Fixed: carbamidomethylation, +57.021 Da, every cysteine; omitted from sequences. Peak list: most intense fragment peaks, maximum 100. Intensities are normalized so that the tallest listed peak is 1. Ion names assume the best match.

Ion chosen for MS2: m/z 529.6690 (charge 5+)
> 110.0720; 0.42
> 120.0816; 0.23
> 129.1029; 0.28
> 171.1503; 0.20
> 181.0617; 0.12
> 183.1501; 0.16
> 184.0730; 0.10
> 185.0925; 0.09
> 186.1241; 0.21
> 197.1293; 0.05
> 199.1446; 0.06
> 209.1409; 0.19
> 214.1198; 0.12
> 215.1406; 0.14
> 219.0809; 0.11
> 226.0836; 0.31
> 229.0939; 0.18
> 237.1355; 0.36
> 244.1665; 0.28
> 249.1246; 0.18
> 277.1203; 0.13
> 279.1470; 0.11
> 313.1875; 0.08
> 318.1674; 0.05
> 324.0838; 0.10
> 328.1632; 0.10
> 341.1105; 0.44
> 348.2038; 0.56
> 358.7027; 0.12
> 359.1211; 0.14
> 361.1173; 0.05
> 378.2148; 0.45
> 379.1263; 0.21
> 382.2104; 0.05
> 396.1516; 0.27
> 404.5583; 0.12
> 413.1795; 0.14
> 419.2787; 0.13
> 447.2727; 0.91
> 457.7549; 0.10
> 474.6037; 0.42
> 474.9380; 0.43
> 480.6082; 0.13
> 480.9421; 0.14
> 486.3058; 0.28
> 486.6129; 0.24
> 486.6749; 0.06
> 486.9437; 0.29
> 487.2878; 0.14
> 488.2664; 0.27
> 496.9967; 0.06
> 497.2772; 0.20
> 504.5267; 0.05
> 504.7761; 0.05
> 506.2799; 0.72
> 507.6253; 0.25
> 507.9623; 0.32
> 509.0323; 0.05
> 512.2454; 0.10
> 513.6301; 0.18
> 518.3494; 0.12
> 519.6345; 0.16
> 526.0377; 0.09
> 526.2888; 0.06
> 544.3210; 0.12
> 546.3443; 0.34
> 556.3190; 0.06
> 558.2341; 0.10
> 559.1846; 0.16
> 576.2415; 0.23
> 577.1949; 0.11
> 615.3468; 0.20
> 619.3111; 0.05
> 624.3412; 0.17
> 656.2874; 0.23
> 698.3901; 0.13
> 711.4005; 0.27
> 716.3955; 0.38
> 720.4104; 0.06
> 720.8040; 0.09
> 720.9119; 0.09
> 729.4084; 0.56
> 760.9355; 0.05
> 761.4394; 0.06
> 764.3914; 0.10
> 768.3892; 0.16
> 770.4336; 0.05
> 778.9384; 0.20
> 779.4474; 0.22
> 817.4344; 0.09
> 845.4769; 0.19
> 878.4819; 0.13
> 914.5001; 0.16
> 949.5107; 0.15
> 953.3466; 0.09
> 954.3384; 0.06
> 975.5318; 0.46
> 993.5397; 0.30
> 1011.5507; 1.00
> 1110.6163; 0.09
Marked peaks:
y(2) +PK 244.1665
y(4) +NK 486.3058
y(5) +E 615.3468
y(6) +T 716.3955
y(6)^2 358.7027
y(7) +T 817.4344
y(8) +P 914.5001
y(8)^2 457.7549
y(9) +P 1011.5507
y(9)^2 506.2799
y(10) +V 1110.6163
y(11)^2 +H 624.3412
y(13)^2 +PI 729.4084
y(13)^3 486.6129
y(14)^2 +V 778.9384
y(14)^3 519.6345
b(3) +END 359.1211
b(5) +MS 577.1949
y(1)-H2O 129.1029
y(6)-H2O 698.3901
y(9)-H2O 993.5397
y(9)-H2O^2 497.2772
y(13)-H2O^2 720.4104
y(14)-NH3^2 770.4336
b(2)-H2O 226.0836
b(3)-H2O 341.1105
b(5)-H2O 559.1846
internal NVV 313.1875
internal NNV 328.1632
internal PIH 348.2038
internal NDM 361.1173
internal PSNN 413.1795
internal VPIH 447.2727
internal PSNNV 512.2454
imm(H) 110.0720
y(13)^3 13C 486.9437
y(13)-H2O^2 13C 720.9119
Candidates:
  ENDMSPSNNVVPIHVPPTTENKPK 99%
Elemental formula: C113H182N32O39S
Theoretical neutral mass: 2643.2963 Da
Explained intensity: 49%
Backbone bonds with an ion: 13 of 23

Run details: The analysed material came from Homo sapiens. Proteins were proteolysed with trypsin. The experiment used HCD for fragmentation.